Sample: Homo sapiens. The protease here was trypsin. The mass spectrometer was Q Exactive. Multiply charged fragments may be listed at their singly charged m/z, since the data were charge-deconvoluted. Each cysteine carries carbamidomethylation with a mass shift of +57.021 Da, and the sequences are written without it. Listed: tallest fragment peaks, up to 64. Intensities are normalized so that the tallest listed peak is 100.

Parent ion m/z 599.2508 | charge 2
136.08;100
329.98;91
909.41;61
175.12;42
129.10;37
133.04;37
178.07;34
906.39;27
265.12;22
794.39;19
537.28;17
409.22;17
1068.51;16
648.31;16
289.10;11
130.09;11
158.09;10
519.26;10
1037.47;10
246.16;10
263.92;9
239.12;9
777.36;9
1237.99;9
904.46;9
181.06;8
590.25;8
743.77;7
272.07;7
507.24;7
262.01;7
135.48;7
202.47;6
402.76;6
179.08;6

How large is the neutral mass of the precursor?
1196.487 Da, i.e. (m/z − 1.00728) × 2.

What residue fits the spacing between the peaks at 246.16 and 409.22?
The two peaks differ by 163.06; this matches tyrosine (Y), residue mass 163.06.

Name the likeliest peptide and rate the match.
CQDEQQYAR (99%)

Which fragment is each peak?
imm. Y (136.08), y7 (909.41), y1 (175.12), a1 (133.04), y6 (794.39), y4 (537.28), y3 (409.22), y5-NH3 (648.31), b2 (289.10), y1-NH3 (158.09), y8 (1037.47), y2 (246.16), y6-NH3 (777.36), p-H2O 2+ (590.25), b2-NH3 (272.07)

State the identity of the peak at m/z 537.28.
The peak at m/z 537.28 is assigned to y4, which represents the last 4 residues (QYAR), charge 1+.

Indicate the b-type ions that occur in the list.
b2.